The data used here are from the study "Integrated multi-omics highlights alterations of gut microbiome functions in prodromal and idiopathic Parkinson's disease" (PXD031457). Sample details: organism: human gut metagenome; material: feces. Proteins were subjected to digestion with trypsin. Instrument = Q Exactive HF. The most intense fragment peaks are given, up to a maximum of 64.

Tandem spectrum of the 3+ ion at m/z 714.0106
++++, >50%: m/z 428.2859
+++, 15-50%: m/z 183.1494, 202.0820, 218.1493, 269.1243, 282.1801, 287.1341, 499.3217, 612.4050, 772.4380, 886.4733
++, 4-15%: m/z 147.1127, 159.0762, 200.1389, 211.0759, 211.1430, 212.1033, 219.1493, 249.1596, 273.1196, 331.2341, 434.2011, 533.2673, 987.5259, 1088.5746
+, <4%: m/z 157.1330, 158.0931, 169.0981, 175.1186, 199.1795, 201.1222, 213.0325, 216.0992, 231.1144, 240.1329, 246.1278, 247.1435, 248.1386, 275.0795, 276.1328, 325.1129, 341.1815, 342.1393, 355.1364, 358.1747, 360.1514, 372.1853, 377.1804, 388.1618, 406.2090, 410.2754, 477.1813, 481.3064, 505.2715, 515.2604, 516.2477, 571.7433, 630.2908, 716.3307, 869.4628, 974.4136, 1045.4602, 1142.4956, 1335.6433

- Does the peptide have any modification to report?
  Yes. Modification(s): carbamidomethylation on C10 and carbamidomethylation on C14.

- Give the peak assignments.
  y1 = 147.1127; b2 = 159.0762; internal-AP = 169.0981; internal-PI-CO = 183.1494; y2-H2O = 200.1389; y2-NH3 = 201.1222; internal-SN = 202.0820; internal-PI = 211.1430; internal-TN = 216.0992; y2 = 218.1493; internal-FV-CO = 219.1493; internal-FV = 247.1435; internal-QF-CO = 248.1386; b3-H2O = 269.1243; internal-SNA = 273.1196; internal-NC(cam) = 275.0795; internal-QF = 276.1328; internal-LAP = 282.1801; b3 = 287.1341; y3 = 331.2341; internal-SNAS = 360.1514; internal-VSNA = 372.1853; internal-TQF = 377.1804; internal-NC(cam)L = 388.1618; a4 = 406.2090; y4-H2O = 410.2754; y4 = 428.2859; b4 = 434.2011; y5 = 499.3217; b5-H2O = 515.2604; b5-NH3 = 516.2477; b5 = 533.2673; y6 = 612.4050; b7-H2O = 716.3307; y7 = 772.4380; y8-NH3 = 869.4628; y8 = 886.4733; y9 = 987.5259; y10 = 1088.5746; y12 = 1335.6433

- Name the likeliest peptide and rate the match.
  GTQFVSNASC(cam)TTNC(cam)LAPIAK (prob. 0.99)

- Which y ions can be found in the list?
  y1, y2, y3, y4, y5, y6, y7, y8, y9, y10 and y12.

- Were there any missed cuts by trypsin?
  None.

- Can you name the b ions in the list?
  b2, b3, b4 and b5.

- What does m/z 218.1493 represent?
  m/z 218.1493 is labelled y2, which refers to the last 2 residues (AK), charge 1+.